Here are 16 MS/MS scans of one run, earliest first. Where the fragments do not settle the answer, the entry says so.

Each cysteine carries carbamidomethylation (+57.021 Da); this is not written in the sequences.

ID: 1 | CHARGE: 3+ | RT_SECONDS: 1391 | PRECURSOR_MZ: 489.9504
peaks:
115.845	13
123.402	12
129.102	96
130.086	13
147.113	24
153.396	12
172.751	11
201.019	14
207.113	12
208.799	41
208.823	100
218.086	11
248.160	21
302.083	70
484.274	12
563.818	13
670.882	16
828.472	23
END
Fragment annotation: {"y(1)": 147.113, "y(2)": 248.160, "y(8)": 828.472, "y(11)++": 563.818, "b(9)++": 484.274, "y(1)-H2O": 129.102, "y(1)-NH3": 130.086}
Best match: KNVAQVGNRPGVTK [90%]
PTMs: none | Mass error: -1.6 ppm | Protein's organism: Liquorilactobacillus hordei

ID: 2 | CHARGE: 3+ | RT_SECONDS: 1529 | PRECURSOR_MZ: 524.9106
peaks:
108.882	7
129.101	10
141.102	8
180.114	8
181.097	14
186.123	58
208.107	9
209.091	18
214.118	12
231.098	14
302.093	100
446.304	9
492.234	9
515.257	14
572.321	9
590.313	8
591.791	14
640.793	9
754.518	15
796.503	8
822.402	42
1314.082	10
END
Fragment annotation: nothing assigned
Best match: none found

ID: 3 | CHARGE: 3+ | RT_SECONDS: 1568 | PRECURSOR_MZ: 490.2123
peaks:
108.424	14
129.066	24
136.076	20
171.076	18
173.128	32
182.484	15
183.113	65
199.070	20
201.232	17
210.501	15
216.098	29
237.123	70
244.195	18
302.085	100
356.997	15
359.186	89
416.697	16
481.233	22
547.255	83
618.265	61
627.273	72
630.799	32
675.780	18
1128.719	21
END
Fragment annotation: nothing assigned
Best match: not identified

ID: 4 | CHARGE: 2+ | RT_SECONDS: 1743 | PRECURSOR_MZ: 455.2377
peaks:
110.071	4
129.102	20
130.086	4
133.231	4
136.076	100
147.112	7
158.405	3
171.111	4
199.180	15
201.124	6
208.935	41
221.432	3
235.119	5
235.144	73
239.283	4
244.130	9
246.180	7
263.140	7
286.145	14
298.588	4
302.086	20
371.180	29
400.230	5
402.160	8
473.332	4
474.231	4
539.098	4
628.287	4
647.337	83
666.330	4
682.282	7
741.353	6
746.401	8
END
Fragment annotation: {"y(1)": 147.112, "y(2)": 246.180, "y(6)": 647.337, "y(7)": 746.401, "b(2)": 263.140, "y(1)-H2O": 129.102, "y(1)-NH3": 130.086, "a(2)": 235.144, "internal SANE": 402.160, "imm Y": 136.076}
Best match: YVSANEVK [70%]

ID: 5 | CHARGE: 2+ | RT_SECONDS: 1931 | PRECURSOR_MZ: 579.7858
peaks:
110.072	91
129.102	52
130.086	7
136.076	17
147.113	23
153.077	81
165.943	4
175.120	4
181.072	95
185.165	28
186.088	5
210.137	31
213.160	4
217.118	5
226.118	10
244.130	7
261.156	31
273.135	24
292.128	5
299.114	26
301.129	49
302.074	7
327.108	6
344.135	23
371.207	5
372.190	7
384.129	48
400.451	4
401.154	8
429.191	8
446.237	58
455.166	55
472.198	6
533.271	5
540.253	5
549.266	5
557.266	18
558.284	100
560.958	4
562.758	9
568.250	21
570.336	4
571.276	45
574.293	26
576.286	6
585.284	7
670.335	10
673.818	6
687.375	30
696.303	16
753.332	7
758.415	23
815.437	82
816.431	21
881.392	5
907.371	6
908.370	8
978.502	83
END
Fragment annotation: nothing assigned
Best match: no peptide assigned

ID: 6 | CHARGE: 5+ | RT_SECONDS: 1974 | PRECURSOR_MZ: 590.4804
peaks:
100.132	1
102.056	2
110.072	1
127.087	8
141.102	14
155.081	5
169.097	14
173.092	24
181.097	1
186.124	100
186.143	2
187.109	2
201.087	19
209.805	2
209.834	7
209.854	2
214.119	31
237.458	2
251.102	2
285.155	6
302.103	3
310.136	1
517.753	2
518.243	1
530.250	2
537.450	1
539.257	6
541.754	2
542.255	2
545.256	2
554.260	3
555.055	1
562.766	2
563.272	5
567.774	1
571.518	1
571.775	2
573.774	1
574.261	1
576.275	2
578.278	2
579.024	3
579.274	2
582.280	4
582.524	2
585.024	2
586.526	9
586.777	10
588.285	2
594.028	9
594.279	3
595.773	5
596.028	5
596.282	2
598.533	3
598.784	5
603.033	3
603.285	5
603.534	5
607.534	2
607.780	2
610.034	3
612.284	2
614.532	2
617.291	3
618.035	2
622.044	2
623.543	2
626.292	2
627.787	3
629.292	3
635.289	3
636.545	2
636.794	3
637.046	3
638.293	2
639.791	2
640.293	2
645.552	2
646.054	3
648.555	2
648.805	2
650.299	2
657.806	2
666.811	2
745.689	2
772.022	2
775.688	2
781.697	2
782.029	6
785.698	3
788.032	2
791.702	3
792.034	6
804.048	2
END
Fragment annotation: nothing assigned
Best match: no confident match

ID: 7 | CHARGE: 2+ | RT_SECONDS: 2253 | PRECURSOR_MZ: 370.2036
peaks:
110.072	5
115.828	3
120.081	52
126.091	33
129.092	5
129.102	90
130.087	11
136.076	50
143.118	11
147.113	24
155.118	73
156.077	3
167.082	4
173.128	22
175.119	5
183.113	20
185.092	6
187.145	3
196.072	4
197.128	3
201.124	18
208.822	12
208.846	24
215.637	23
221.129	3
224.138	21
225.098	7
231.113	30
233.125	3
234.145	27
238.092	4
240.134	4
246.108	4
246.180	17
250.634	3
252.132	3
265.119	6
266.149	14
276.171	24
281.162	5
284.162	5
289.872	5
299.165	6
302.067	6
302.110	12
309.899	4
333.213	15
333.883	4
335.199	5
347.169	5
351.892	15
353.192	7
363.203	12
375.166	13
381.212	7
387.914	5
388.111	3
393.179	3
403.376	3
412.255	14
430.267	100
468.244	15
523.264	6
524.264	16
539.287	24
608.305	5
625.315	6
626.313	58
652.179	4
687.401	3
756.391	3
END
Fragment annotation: {"y(2)": 234.145, "y(3)": 381.212, "y(4)": 468.244, "y(5)": 539.287, "y(6)": 626.313, "b(2)": 201.124, "y(3)-H2O": 363.203, "y(6)-H2O": 608.305, "b(2)-H2O": 183.113, "a(2)": 173.128, "internal SAS": 246.108, "internal SASF": 393.179, "imm F": 120.081}
Best match: ISASFKS [90%]
PTMs: none | Mass error: +1.9 ppm | Protein's organism: Liquorilactobacillus hordei

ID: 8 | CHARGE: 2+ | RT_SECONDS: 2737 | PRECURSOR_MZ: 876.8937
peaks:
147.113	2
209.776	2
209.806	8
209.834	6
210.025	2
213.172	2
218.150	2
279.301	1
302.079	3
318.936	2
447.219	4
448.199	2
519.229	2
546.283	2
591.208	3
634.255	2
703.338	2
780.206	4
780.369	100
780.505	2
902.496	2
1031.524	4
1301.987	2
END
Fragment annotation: {"y(1)": 147.113, "y(2)": 218.150, "y(5)": 546.283, "y(8)": 902.496, "y(9)": 1031.524, "y(12)++": 703.338, "b(5)": 591.208}
Best match: MTDNEMEEVKEAQAK [90%]
PTMs: none | Mass error: +1.3 ppm | Protein's organism: Liquorilactobacillus hordei

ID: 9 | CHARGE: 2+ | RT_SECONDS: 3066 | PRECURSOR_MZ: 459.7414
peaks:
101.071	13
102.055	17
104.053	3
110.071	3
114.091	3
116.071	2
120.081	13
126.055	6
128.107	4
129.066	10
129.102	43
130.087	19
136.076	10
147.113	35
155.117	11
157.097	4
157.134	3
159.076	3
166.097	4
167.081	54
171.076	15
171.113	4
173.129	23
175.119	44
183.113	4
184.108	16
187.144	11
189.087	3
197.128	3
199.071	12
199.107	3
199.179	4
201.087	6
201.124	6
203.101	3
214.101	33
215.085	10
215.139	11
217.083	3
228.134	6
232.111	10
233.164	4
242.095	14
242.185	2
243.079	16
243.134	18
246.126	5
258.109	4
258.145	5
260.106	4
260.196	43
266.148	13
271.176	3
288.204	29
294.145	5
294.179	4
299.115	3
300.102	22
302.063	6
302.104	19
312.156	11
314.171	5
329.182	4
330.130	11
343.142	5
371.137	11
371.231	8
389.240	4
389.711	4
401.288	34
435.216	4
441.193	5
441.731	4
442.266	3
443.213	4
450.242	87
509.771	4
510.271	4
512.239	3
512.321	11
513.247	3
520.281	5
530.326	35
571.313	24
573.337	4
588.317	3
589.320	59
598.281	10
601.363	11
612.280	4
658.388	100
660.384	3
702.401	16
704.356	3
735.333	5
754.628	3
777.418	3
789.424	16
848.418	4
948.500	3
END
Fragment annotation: {"y(1)": 147.113, "y(2)": 260.196, "y(3)": 389.240, "y(5)": 589.320, "y(6)": 702.401, "y(7)": 789.424, "b(2)": 217.083, "y(1)-H2O": 129.102, "y(1)-NH3": 130.087, "y(2)-H2O": 242.185, "y(3)-H2O": 371.231, "y(4)-H2O": 442.266, "y(5)-H2O": 571.313, "b(2)-H2O": 199.071, "b(3)-H2O": 312.156, "b(4)-H2O": 441.193, "b(5)-H2O": 512.239, "a(1)": 102.055, "a(2)": 189.087, "internal LEA": 314.171, "internal EAE": 330.130, "internal LEAE": 443.213}
Best match: ESLEAEIK [95%]
PTMs: none | Mass error: -2.5 ppm | Protein's organism: Liquorilactobacillus hordei
Looks chimeric with: QMGAEIIR, 2+, precursor 459.25. Ions: y(1) 175.119, b(2) 260.106, y(2) 288.204, y(3) 401.288, y(4) 530.326, y(5) 601.363, y(6) 658.388

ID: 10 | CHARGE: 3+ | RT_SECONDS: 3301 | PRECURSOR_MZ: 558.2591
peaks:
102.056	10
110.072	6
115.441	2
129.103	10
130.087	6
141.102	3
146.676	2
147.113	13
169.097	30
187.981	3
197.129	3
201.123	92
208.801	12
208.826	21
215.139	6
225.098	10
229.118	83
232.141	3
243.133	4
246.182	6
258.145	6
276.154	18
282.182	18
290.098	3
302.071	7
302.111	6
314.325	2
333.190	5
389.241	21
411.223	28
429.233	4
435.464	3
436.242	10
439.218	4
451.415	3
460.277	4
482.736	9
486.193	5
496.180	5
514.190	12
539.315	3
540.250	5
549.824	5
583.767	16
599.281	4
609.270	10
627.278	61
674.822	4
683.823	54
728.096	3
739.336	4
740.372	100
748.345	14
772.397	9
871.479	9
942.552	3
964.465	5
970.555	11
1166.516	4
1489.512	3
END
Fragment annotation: nothing assigned
Best match: no reliable match

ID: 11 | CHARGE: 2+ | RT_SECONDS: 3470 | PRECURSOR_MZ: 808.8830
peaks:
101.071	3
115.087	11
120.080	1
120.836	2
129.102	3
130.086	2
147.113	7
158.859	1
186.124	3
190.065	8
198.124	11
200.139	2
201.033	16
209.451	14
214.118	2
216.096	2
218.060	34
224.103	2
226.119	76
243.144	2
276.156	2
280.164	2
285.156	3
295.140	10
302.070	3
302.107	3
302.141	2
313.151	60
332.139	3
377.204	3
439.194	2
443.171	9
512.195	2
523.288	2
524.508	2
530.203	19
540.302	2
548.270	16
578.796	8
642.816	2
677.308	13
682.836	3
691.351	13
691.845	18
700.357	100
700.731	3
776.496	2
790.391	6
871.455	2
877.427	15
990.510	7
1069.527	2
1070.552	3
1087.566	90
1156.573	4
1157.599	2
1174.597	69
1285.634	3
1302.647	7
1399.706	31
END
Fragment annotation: nothing assigned
Best match: no peptide assigned

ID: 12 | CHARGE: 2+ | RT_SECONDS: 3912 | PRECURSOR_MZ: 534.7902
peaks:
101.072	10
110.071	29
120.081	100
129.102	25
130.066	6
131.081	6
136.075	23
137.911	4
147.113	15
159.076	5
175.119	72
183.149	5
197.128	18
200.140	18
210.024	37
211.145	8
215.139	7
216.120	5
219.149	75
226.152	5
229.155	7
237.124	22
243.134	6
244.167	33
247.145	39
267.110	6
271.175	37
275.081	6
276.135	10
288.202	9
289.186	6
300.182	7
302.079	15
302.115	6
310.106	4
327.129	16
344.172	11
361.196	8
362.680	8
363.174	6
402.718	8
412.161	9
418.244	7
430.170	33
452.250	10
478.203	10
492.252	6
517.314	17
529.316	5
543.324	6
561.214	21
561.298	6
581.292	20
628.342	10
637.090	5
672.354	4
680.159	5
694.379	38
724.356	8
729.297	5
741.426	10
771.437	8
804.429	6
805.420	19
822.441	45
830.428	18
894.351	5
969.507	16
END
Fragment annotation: nothing assigned
Best match: unidentified

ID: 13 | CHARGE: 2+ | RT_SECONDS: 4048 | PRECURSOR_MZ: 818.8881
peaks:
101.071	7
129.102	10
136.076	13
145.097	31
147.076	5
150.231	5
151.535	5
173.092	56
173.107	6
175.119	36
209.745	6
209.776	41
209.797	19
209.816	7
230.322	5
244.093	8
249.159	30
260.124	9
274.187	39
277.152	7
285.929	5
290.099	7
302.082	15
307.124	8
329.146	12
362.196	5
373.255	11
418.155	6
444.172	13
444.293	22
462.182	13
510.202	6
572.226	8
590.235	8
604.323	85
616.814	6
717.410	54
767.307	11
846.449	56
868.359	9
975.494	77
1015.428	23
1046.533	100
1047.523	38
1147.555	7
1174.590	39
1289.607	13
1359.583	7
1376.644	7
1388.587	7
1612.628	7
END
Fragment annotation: nothing assigned
Best match: none found
Some peaks fit a peptide that may have been co-isolated: TASSDQAEEICAVVR, 2+, precursor 818.38. Ions: b(2) 173.092, y(1) 175.119, b(3) 260.124, y(2) 274.187, y(3) 373.255, y(4) 444.293, b(5) 462.182, y(5) 604.323, y(6) 717.410, y(7) 846.449, y(8) 975.494, y(9) 1046.533, y(10) 1174.590, y(11) 1289.607, y(12) 1376.644

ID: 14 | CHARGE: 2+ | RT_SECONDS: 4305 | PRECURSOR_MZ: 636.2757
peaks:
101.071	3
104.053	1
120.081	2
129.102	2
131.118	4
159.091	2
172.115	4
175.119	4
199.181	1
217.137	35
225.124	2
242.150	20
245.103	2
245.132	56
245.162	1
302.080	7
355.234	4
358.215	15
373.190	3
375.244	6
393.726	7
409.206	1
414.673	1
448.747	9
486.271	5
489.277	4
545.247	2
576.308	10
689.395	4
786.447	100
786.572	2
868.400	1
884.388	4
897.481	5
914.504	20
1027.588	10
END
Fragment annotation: nothing assigned
Best match: none found

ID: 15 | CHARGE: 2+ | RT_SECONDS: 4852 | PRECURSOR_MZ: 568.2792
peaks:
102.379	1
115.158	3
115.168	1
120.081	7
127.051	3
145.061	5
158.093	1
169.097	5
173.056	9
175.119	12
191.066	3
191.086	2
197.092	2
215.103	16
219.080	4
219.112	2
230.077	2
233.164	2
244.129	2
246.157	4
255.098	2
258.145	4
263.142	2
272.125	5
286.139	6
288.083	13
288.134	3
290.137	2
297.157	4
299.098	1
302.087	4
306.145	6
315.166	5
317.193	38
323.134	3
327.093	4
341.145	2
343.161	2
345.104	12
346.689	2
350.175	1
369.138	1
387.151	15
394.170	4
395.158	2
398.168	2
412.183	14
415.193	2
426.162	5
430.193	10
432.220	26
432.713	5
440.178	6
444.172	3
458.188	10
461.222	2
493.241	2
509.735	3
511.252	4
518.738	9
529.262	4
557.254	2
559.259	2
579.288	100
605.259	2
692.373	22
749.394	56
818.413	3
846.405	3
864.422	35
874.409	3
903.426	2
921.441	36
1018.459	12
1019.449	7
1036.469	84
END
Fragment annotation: {"y(1)": 175.119, "y(8)": 921.441, "y(8)++": 461.222, "y(9)": 1036.469, "y(9)++": 518.738, "b(2)": 215.103, "b(3)": 286.139, "y(1)-NH3": 158.093, "y(5)-H2O": 605.259, "y(8)-H2O": 903.426, "y(9)-H2O": 1018.459, "y(9)-NH3": 1019.449, "y(9)-H2O++": 509.735, "b(2)-H2O": 197.092, "a(3)": 258.145, "prec-H2O++": 559.259}
Best match: VDARASETMR [30%]

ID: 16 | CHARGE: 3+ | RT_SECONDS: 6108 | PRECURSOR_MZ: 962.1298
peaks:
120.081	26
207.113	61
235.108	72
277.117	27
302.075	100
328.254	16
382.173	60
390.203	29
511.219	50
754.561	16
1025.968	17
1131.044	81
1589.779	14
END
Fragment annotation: {"y(17)++": 1025.968, "y(19)++": 1131.044, "b(2)": 235.108, "b(3)": 382.173, "b(4)": 511.219, "a(2)": 207.113, "internal FE": 277.117, "internal FEL": 390.203, "imm F": 120.081}
Best match: SFFELPLPETNHDSQNYTNYIVQK [60%]

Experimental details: Recorded for this sample: organism: Liquorilactobacillus hordei; strain: TMW 1.1822; material: whole culture cells; treatment: none (single culture); time: 10 hour; medium: water kefir medium. The proteins were cleaved with trypsin. MS2 spectra: HCD, acquired on Q Exactive HF.